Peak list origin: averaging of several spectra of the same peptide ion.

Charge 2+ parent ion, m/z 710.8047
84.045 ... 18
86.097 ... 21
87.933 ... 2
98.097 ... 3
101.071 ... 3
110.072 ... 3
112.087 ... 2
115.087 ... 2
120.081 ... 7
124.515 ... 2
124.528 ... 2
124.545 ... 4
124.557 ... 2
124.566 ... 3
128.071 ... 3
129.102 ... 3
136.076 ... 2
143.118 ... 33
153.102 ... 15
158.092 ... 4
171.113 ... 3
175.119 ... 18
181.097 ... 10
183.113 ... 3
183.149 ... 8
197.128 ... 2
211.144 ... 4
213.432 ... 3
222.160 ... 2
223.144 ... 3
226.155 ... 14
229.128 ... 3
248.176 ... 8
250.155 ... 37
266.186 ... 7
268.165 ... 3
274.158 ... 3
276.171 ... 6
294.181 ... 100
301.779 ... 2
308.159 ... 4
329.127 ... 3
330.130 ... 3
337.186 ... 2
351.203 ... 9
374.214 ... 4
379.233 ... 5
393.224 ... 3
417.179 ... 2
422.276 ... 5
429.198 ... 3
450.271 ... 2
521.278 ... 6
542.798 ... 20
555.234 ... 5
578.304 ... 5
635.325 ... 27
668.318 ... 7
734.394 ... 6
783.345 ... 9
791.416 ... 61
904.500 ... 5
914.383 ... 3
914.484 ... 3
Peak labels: immonium L/I 86.10, immonium R-NH3 112.09, immonium F 120.08, y1-NH3 158.09, y1 175.12, y2-NH3 229.13, internal PLG 268.17, y4 374.21, y5 521.28, y12-H3PO4 2+ 542.80, y6 578.30, y7 635.33, y8 734.39, y9 791.42, y10 904.50
Top hit: AS(ph)T(ph)PLGVGGFGAAR (0.99)
Mods: phosphorylation on S2 and phosphorylation on T3
Theoretical neutral mass: 1419.5949 Da
Backbone bonds with an ion: 8 of 13
Order not fixed by the main ion series: A1-P4, G11-A13

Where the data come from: Biological source: Escherichia coli. MS/MS fragmentation: HCD.